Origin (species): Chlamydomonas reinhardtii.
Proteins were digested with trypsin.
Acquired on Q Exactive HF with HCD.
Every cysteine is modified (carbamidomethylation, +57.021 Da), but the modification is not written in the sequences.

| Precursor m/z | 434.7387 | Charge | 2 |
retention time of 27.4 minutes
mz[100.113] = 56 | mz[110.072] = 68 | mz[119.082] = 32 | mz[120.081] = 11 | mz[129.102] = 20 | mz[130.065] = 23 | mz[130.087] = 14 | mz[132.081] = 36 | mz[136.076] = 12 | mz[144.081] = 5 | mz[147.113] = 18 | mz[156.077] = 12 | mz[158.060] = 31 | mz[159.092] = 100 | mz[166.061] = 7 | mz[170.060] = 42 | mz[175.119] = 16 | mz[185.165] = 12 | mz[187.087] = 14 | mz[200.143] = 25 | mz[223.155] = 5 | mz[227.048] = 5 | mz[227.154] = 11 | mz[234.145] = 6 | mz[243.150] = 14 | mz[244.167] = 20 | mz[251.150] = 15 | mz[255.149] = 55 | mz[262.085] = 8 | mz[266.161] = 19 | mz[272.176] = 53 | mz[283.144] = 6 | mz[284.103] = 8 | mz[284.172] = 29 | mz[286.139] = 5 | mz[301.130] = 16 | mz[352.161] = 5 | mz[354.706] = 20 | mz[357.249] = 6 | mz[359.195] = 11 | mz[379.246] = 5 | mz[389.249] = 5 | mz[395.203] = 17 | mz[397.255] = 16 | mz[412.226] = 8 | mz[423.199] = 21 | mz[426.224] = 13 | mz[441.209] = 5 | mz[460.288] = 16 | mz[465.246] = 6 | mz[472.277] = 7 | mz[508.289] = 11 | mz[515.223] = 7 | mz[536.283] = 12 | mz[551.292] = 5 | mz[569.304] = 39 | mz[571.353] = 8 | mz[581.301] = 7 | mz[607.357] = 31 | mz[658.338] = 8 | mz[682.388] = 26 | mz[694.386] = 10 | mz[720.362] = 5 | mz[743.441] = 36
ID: WLGDLHK (high)
Elemental formula: C41H61N11O10
Mass error: +2.9 ppm
Intensity explained: 38%
Neutral mass: 867.463 Da
Order not shown by the fragments: G3-D4
Peak identities:
immonium W	159.092
immonium H	110.072
a2	272.176
y5	569.304
y2	284.172
y6	682.388
int(GDLH)	423.199
y1-H2O	129.102
y2-H2O	266.161
y1	147.113
y3	397.255
y1-NH3	130.087
parent-NH3++	426.224
y5-H2O	551.292
int(LGD)	286.139
y3-H2O	379.246